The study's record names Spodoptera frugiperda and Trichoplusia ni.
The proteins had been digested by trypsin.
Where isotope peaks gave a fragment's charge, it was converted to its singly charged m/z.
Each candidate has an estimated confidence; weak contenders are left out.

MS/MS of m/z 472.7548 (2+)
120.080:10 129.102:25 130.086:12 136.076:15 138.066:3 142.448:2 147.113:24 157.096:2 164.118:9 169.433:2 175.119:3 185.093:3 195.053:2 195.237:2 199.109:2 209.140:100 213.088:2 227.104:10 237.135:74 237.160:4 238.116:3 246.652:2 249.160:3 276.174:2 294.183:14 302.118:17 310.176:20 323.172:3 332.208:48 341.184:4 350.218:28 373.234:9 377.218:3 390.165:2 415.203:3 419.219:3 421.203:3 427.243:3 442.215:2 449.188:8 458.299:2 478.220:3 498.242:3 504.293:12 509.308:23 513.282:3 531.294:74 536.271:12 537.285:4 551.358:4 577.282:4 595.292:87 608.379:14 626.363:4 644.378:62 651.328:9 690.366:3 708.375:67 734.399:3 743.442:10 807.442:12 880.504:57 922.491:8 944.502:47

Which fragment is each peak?
120.08 Imm-F | 129.10 y1-H2O | 130.09 y1-NH3 | 147.11 y1 | 209.14 a2 | 237.14 b2 | 294.18 y2 | 302.12 internal-PGM(ox) | 332.21 b3-H2O | 350.22 b3 | 377.22 y3-CH4SO | 415.20 internal-IPGM(ox) | 449.19 internal-PGM(ox)F | 498.24 y4 | 504.29 b5 | 531.29 y5-CH4SO | 595.29 y5 | 644.38 y6-CH4SO | 651.33 b6 | 708.38 y6 | 734.40 b7-CH4SO | 743.44 y7-CH4SO | 807.44 y7 | 944.50 precursor

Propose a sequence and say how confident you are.
HVIPGM(ox)FK
Chance of being right: 99%
Not ruled out: none